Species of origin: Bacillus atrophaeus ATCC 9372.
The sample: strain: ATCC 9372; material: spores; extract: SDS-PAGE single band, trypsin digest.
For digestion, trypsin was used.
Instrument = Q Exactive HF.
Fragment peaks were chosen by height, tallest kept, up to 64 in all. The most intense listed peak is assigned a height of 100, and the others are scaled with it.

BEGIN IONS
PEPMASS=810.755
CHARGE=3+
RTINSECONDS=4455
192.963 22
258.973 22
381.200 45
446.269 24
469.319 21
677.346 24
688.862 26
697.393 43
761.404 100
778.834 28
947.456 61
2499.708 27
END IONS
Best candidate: IPANKVTILC[+57.0215]TGSQGEPM[+15.9949]AALSR, 0.60; another sequence or form, 0.40
Precursor neutral mass: 2429.243 Da
Peaks accounted for: y7^2+ = 381.20, y4 = 446.27, y7 = 761.40, y9 = 947.46